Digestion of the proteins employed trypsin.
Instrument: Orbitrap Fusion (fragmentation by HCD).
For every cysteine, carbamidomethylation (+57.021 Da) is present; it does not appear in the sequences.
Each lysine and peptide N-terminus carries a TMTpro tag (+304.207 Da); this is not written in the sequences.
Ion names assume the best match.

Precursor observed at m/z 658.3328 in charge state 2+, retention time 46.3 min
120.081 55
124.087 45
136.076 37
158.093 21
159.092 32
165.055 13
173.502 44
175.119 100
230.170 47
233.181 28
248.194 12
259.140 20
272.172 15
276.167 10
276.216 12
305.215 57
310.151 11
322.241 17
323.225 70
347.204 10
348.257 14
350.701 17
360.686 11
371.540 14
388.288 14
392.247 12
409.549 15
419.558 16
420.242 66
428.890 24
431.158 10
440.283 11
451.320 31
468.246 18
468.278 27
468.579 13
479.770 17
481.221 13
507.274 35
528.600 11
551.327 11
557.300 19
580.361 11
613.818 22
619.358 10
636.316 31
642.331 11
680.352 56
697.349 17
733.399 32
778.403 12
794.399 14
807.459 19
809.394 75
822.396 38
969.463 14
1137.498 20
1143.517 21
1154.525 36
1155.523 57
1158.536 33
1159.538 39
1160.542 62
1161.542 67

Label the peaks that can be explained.
imm(F): 120.081
y1-NH3: 158.093
imm(W): 159.092
y1: 175.119
y2-NH3: 259.140
y2: 276.167
intact tag: 305.215
y3: 347.204
b1: 392.247
internal DEW: 431.158
b2: 507.274
b3: 636.316
y5: 680.352
a4: 794.399
y6: 809.394
b4: 822.396
b5: 969.463

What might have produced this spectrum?
SDEWFATR
ID confidence: secure, 99%